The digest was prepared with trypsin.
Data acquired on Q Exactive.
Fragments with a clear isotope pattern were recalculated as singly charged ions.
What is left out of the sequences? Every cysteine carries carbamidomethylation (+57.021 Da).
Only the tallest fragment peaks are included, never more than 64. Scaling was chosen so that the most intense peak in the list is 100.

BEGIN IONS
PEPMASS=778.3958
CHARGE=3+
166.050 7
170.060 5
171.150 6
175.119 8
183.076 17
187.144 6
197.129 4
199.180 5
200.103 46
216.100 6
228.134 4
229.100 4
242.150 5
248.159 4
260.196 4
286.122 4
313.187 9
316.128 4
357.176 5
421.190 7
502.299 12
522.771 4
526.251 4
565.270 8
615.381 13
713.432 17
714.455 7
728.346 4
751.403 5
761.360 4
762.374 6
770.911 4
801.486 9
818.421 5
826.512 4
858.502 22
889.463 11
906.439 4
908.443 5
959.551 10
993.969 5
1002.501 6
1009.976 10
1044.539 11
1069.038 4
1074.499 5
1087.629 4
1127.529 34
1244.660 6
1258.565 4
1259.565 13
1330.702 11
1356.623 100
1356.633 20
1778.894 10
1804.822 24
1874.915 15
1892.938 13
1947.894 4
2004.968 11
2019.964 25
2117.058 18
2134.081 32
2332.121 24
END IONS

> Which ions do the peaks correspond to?
y2	260.196
y4	502.299
y5	615.381
y6	714.455
y7	801.486
y8	858.502
y9	959.551
y12	1244.660
y14(2+)	751.403
y16(2+)	889.463
y17	1892.938
y19	2134.081
b2	200.103
b3	313.187
y17-H2O	1874.915
y19-NH3	2117.058
b2-NH3	183.076
b12-H2O	1356.623
internal IN	228.134
internal QL	242.150
internal LQD	357.176

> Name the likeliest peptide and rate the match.
- AQLQDFEKENGNTGSVINQLK (confidence 99%)

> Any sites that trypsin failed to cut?
No cut occurred after K8, so the count is 1.

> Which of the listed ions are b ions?
b2 and b3.